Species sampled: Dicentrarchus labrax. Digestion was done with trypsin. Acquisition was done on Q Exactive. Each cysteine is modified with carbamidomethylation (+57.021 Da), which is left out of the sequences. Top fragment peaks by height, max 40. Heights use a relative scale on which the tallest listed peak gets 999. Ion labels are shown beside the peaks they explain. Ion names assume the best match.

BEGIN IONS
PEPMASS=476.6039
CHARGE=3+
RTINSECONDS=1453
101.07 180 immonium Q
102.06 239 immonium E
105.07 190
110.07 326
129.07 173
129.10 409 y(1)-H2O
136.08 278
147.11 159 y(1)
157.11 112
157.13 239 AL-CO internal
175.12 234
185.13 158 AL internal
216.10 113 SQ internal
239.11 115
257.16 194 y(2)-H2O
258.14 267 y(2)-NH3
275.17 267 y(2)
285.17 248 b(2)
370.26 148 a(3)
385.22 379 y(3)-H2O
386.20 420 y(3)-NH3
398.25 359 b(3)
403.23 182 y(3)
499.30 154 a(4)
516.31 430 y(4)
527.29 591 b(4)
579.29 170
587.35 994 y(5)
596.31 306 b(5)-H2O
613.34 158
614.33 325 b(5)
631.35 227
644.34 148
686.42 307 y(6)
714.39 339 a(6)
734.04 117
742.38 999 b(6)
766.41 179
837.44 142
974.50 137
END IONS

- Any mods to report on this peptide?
  No reportable modification.

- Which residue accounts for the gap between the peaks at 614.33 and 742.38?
  Subtraction gives 128.05, which matches the residue mass of glutamine (Q) (128.06).

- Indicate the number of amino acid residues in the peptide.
  Its length is 12 residues.

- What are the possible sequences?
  {"RQLESQVALQQK": 0.99}

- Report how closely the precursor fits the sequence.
  m/z (calc) = 476.6037; error = +0.5 ppm.

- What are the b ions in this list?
  b2, b3, b4, b5 and b6.

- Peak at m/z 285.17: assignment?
  m/z 285.17 corresponds to b(2), i.e. the first 2 residues (RQ), charge 1+.

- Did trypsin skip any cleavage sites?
  The chain stayed uncut after R1, which makes 1.